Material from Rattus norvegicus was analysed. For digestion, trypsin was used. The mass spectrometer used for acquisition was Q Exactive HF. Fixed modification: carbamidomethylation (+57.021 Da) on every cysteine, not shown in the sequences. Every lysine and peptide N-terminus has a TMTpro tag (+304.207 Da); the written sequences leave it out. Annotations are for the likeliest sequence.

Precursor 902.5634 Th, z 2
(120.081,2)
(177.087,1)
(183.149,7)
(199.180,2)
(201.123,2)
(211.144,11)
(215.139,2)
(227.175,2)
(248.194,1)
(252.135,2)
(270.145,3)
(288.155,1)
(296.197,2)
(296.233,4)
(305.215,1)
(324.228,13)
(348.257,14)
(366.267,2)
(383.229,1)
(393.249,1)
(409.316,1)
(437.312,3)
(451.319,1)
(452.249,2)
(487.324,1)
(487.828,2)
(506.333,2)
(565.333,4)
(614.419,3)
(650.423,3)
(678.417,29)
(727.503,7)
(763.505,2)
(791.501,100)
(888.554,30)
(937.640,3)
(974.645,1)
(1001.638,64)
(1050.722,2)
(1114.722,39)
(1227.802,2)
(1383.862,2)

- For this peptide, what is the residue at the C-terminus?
  Residue: glycine (G).

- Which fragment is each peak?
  {"y2": 177.087, "b1": 452.249, "b2": 565.333, "b3": 678.417, "b4": 791.501, "b5": 888.554, "b6": 1001.638, "b7": 1114.722, "b8": 1227.802, "b3-CH4SO": 614.419, "b4-CH4SO": 727.503, "b6-CH4SO": 937.640, "b7-CH4SO": 1050.722, "b10-H2O": 1383.862, "a3": 650.423, "a4": 763.505, "int LP-CO": 183.149, "int LI-CO": 199.180, "int IS": 201.123, "int LP": 211.144, "int IT": 215.139, "int LI": 227.175, "int ISS-H2O": 270.145, "int ISS": 288.155, "int ILP": 324.228, "int LILP": 437.312, "whole tag": 305.215}

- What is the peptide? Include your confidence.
  M(ox)LILPLIISSLITG [99%]

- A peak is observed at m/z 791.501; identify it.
  Peak m/z 791.501 -> b4: the first 4 residues (MLIL), charge 1+.

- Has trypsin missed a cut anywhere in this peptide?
  Zero missed sites.

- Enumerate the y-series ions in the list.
  y2.